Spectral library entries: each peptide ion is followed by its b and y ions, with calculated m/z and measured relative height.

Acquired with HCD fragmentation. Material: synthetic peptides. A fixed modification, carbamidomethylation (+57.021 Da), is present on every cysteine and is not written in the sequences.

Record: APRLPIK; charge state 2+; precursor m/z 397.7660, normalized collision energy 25
m/z:147.113; RelativeIntensity:47; label:y1 | m/z:169.097; RelativeIntensity:1; label:b2 | m/z:219.645; RelativeIntensity:3; label:b4(2+) |
m/z:260.197; RelativeIntensity:2; label:y2 | m/z:268.171; RelativeIntensity:45; label:b5(2+) | m/z:324.713; RelativeIntensity:2; label:b6(2+) |
m/z:325.198; RelativeIntensity:4; label:b3 | m/z:357.250; RelativeIntensity:4; label:y3 | m/z:362.247; RelativeIntensity:19; label:y6(2+) |
m/z:438.282; RelativeIntensity:28; label:b4 | m/z:470.334; RelativeIntensity:1; label:y4 | m/z:535.335; RelativeIntensity:4; label:b5 |
m/z:626.435; RelativeIntensity:4; label:y5 | m/z:648.419; RelativeIntensity:100; label:b6 | m/z:723.488; RelativeIntensity:6; label:y6

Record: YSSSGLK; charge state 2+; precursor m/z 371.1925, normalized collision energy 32
m/z:147.113; RelativeIntensity:27; label:y1 | m/z:251.103; RelativeIntensity:4; label:b2 | m/z:260.197; RelativeIntensity:11; label:y2 |
m/z:317.218; RelativeIntensity:17; label:y3 | m/z:404.250; RelativeIntensity:20; label:y4 | m/z:491.282; RelativeIntensity:47; label:y5 |
m/z:578.314; RelativeIntensity:100; label:y6

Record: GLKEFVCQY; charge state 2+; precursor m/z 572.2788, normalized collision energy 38
m/z:171.113; RelativeIntensity:16; label:b2 | m/z:182.081; RelativeIntensity:100; label:y1 | m/z:299.208; RelativeIntensity:17; label:b3 |
m/z:310.140; RelativeIntensity:18; label:y2 | m/z:337.697; RelativeIntensity:2; label:b6(2+) | m/z:428.250; RelativeIntensity:56; label:b4 |
m/z:470.170; RelativeIntensity:20; label:y3 | m/z:575.319; RelativeIntensity:76; label:b5 | m/z:674.387; RelativeIntensity:66; label:b6 |
m/z:834.418; RelativeIntensity:9; label:b7 | m/z:962.476; RelativeIntensity:2; label:b8 | m/z:973.445; RelativeIntensity:5; label:y7